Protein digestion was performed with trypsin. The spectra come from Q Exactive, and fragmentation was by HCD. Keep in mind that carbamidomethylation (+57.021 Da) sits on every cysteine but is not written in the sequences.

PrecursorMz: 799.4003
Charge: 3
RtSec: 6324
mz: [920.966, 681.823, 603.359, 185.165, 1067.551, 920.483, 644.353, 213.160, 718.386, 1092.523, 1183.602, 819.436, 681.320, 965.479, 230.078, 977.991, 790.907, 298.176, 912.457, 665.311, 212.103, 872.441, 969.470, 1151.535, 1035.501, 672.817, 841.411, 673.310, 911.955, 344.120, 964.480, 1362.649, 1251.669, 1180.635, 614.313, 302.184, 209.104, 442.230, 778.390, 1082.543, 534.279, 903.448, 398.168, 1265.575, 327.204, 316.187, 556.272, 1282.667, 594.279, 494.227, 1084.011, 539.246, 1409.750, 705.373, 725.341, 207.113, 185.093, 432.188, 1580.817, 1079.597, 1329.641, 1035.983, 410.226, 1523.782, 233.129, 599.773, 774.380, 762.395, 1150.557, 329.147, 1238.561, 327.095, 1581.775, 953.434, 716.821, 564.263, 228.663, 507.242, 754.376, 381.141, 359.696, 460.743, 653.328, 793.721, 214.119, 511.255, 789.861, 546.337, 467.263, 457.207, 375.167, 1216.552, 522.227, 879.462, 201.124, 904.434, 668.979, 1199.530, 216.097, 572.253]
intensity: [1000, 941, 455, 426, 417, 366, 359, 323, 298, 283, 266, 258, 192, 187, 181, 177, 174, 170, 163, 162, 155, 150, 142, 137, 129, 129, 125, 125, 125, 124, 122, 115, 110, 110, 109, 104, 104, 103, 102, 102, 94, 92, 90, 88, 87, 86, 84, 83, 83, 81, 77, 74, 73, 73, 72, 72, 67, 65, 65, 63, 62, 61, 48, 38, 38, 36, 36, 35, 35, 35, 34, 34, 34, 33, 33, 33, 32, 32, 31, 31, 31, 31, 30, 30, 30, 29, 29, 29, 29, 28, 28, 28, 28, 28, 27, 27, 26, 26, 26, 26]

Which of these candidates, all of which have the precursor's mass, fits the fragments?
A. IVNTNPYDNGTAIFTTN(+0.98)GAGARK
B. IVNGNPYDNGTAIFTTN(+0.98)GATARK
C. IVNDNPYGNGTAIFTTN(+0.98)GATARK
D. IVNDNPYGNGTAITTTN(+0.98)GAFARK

Answer: C (IVNDNPYGNGTAIFTTN(+0.98)GATARK). b and y ions matched in the spectrum: 4 for A, 23 for B, 30 for C and 22 for D.

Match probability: 99%
Fragment matches: y18 2+ at 920.966, y6 at 603.359, a2 at 185.165, y10 at 1067.551, y9 at 920.483, b2 at 213.160, y7 at 718.386, y21 2+ at 1092.523, y8 at 819.436, internal-ND at 230.078, y19 2+ at 977.991, y16 2+ at 790.907, y18-NH3 2+ at 912.457, internal-NP at 212.103, y17 2+ at 872.441, y19-NH3 2+ at 969.470, y20 2+ at 1035.501, y18-H2O 2+ at 911.955, internal-NDN at 344.120, y12 at 1251.669, y11 at 1180.635, y6 2+ at 302.184, b4 at 442.230, y10 2+ at 534.279, y9-NH3 at 903.448, b3 at 327.204, b5 at 556.272, y21-NH3 2+ at 1084.011, b5-NH3 at 539.246, y14 at 1409.750, y14 2+ at 705.373, internal-NPYG at 432.188, y16 at 1580.817, b13 at 1329.641, y15 at 1523.782, y15 2+ at 762.395, internal-VND at 329.147, y7 2+ at 359.696, y9 2+ at 460.743, b6 at 653.328, precursor-NH3 3+ at 793.721, internal-VN at 214.119, y5 at 546.337, internal-NPY at 375.167, b12 at 1216.552, b12-NH3 at 1199.530